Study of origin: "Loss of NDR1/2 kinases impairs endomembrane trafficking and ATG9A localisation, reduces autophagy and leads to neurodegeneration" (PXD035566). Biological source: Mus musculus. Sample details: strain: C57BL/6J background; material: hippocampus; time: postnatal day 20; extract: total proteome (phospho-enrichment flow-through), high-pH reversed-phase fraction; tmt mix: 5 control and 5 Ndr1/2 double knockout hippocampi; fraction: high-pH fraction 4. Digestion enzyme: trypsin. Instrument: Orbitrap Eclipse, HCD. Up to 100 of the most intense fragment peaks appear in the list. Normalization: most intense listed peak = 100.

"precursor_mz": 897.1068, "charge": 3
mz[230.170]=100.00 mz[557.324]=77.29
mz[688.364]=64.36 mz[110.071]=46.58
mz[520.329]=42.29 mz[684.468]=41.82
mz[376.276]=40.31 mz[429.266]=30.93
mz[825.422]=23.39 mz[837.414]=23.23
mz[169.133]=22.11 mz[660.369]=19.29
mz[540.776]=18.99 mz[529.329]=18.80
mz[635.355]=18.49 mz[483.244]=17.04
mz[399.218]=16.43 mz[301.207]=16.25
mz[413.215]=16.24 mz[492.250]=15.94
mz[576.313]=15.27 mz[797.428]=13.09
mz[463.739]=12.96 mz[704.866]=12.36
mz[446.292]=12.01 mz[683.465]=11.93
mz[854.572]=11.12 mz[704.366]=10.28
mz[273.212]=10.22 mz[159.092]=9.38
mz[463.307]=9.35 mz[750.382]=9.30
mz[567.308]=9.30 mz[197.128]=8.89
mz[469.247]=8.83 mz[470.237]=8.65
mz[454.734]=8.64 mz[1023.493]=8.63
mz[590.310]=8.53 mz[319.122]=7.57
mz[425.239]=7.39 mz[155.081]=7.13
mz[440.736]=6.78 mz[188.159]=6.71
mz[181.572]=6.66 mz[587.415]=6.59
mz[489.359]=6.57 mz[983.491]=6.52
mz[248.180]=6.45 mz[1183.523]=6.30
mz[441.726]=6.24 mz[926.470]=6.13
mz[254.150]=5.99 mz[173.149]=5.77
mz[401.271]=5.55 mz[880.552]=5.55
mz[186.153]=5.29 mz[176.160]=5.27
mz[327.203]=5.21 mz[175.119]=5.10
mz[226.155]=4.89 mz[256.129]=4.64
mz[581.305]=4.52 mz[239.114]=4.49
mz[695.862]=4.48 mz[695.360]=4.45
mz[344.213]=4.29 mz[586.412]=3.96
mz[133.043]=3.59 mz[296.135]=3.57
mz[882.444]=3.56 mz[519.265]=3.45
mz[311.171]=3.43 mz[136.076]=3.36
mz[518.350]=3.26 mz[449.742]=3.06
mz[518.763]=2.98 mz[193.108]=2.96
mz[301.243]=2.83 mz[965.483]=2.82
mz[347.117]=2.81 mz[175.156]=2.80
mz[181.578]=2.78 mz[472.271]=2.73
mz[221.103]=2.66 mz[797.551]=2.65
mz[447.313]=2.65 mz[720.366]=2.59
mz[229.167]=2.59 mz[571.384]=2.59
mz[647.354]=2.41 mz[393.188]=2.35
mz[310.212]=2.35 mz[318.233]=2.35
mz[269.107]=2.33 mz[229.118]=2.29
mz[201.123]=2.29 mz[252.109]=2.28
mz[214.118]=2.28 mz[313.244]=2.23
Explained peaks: y1 (376.276), y2 (463.307), y3 (520.329), y4 (635.355), y5 (750.382), y6 (837.414), y7 (1023.493), y8 (1183.523), b1 (301.207), b2 (429.266), b3 (557.324), b4 (688.364), b5 (825.422), b5 2+ (413.215), b6 (926.470), b6 2+ (463.739), b7 (983.491), b7 2+ (492.250), b8 2+ (540.776), b9 2+ (590.310), b11 2+ (704.366), b6-H2O 2+ (454.734), b7-H2O (965.483), b7-H2O 2+ (483.244), b9-H2O 2+ (581.305), b11-H2O 2+ (695.360), a1 (273.212), a2 (401.271), a3 (529.329), a4 (660.369), a5 (797.428), int. GP (155.081), int. PV-CO (169.133), int. PV (197.128), int. LD-CO (201.123), int. HT-H2O (221.103), int. LD (229.118), int. HT (239.114), int. GPV (254.150), int. TGP (256.129), int. MH (269.107), int. HTG (296.135), int. PVL (310.212), int. C(cam)W-CO (319.122), int. C(cam)W (347.117), int. HTGP (393.188), int. PVLD (425.239), immonium H (110.071), immonium C(cam) (133.043), immonium W (159.092), tag ion (230.170), b11-H2O 2+ 13C (695.862), b11 2+ 13C (704.866)
Putative peptide: (tmt)-AQQMHTGPVLDVC(cam)WSDDGSK(tmt)
Confidence: 99%
PTMs: a TMT 6/10/11-plex tag on the N-terminus, carbamidomethylation on C13 and a TMT 6/10/11-plex tag on K20
Precursor error: -2.1 ppm
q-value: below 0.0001